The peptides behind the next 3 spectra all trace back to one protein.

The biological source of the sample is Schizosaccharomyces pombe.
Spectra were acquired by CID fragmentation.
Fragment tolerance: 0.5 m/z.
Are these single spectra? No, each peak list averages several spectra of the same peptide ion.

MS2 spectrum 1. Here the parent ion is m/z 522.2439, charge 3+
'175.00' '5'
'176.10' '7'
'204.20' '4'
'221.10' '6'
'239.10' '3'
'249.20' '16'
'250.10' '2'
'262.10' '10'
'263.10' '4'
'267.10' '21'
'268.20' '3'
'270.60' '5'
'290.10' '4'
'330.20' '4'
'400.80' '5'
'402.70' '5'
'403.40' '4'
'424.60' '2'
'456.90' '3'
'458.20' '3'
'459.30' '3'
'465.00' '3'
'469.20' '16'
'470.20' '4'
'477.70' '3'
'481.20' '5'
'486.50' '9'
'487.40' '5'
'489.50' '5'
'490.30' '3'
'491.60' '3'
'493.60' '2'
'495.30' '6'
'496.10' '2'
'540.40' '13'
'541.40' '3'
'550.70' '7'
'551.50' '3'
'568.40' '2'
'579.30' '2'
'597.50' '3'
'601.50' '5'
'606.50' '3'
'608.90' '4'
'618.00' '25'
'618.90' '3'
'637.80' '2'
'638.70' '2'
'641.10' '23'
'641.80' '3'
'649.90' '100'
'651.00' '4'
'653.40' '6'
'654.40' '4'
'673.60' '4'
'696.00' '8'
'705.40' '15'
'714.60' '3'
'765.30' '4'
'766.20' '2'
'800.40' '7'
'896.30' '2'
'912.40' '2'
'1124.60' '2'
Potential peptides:
1. HEPTNADM[Oxidation]IHLDR (0.99)
Identified fragments:
175.00 → y1
239.10 → a2
249.20 → b2-H2O
267.10 → b2
400.80 → y6(2+)
456.90 → b8(2+)
540.40 → y4
541.40 → y4+i
579.30 → b5
601.50 → y10(2+)
641.10 → y11-H2O(2+) or y11-NH3(2+)
649.90 → y11(2+)
653.40 → y5
696.00 → b12(2+)
705.40 → y12-H2O(2+)
765.30 → b7
766.20 → b7+i
800.40 → y6
912.40 → b8

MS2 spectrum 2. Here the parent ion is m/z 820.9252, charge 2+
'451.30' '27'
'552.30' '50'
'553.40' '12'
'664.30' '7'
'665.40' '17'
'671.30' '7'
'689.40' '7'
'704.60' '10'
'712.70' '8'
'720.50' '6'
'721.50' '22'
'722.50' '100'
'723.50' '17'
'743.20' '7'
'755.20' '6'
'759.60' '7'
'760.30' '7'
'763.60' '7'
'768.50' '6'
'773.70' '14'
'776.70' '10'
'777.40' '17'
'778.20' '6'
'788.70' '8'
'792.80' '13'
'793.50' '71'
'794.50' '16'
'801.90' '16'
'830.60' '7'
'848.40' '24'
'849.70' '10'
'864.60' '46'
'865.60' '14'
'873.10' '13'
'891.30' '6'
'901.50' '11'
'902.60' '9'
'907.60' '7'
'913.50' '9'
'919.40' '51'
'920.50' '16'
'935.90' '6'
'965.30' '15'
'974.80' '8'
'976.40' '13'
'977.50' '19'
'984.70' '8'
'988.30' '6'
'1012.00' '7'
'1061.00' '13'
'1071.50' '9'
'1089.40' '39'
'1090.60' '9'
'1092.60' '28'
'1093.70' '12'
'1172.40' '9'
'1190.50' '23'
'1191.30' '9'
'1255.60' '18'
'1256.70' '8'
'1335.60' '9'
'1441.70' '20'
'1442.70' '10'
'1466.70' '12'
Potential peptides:
1. AQWYDLAAGLTYIR (0.99)
Identified fragments:
451.30 → y3
552.30 → y4
553.40 → y4+i
664.30 → b5
665.40 → y5
721.50 → y12(2+)
722.50 → y6
723.50 → y6+i
760.30 → b6-NH3
777.40 → b6
793.50 → y7
794.50 → y7+i
848.40 → b7
864.60 → y8
865.60 → y8+i
901.50 → b8-H2O
919.40 → b8
920.50 → b8+i
976.40 → b9
977.50 → y9
1071.50 → b10-H2O
1089.40 → b10
1090.60 → b10+i
1092.60 → y10
1093.70 → y10+i
1190.50 → b11
1191.30 → b11+i
1255.60 → y11
1256.70 → y11+i
1335.60 → b12-H2O
1441.70 → y12
1442.70 → y12+i
1466.70 → b13

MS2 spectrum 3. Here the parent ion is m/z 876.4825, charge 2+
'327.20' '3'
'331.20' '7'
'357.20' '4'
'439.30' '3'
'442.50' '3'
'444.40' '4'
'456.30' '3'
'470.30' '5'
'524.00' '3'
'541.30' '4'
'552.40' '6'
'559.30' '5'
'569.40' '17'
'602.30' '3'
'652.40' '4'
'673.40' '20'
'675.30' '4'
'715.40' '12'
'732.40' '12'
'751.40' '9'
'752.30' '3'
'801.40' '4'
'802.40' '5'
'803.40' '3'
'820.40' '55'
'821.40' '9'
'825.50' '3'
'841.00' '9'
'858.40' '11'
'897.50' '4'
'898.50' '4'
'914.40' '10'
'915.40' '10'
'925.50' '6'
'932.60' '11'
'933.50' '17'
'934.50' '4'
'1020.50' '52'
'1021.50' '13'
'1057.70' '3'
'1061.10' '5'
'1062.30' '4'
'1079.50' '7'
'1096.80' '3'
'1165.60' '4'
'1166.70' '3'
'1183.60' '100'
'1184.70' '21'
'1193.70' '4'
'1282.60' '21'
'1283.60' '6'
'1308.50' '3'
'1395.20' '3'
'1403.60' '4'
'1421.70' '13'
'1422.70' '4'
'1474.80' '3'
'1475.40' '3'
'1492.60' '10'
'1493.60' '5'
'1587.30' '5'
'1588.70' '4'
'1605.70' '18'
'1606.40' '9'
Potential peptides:
1. IENLVYSIFNDLALK (0.99)
Identified fragments:
331.20 → y3
357.20 → b3
444.40 → y4
470.30 → b4
552.40 → b5-NH3
559.30 → y5
569.40 → b5
673.40 → y6
715.40 → b6-NH3
732.40 → b6
801.40 → b7-H2O
820.40 → y7
821.40 → y7+i
914.40 → b8-H2O
932.60 → b8
933.50 → y8
934.50 → y8+i
1020.50 → y9
1021.50 → y9+i
1079.50 → b9
1183.60 → y10
1184.70 → y10+i
1193.70 → b10
1282.60 → y11
1283.60 → y11+i
1308.50 → b11
1403.60 → b12-H2O
1421.70 → b12
1422.70 → b12+i
1474.80 → b13-H2O
1492.60 → b13
1493.60 → b13+i
1588.70 → b14-NH3
1605.70 → b14

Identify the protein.
Presequence protease, mitochondrial (cym1, O42908).

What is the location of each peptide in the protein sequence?
HEPTNADMIHLDR (56-68), IENLVYSIFNDLALK (389-403), AQWYDLAAGLTYIR (568-581).

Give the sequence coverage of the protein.
Coverage by residue: 42 of 992 (4%).